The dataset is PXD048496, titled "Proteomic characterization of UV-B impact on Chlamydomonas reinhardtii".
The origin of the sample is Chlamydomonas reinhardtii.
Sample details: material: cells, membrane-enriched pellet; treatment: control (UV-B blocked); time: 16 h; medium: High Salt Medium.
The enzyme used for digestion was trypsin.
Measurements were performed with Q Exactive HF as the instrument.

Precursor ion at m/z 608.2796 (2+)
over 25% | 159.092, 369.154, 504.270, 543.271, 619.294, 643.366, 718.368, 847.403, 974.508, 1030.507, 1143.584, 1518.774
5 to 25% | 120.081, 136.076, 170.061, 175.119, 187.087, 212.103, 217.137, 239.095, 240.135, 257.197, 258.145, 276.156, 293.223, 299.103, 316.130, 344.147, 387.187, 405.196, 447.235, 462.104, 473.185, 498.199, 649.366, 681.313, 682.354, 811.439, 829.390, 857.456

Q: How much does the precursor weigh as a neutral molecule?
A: Applying (m/z − 1.00728) × 2 yields 1214.545 Da.

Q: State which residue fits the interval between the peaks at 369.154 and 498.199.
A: The residue mass of glutamate (E) is 129.043, which matches the gap of 129.045.

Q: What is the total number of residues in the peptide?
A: 10 residues long.

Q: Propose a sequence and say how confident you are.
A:
- (-17.03)-QAWEVDVEEK | 99%

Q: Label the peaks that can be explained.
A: 276.156 is y2; 405.196 is y3; 504.270 is y4; 619.294 is y5; 718.368 is y6; 847.403 is y7; 369.154 is b3; 498.199 is b4; 258.145 is y2-H2O; 387.187 is y3-H2O; 829.390 is y7-H2O; 316.130 is int. WE; 344.147 is int. EVD; 473.185 is int. DVEE; 159.092 is Imm-W

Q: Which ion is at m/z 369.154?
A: The peak at m/z 369.154 comes from b3, that is, the first 3 residues (QAW), charge 1+.

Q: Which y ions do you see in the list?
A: y2, y3, y4, y5, y6 and y7.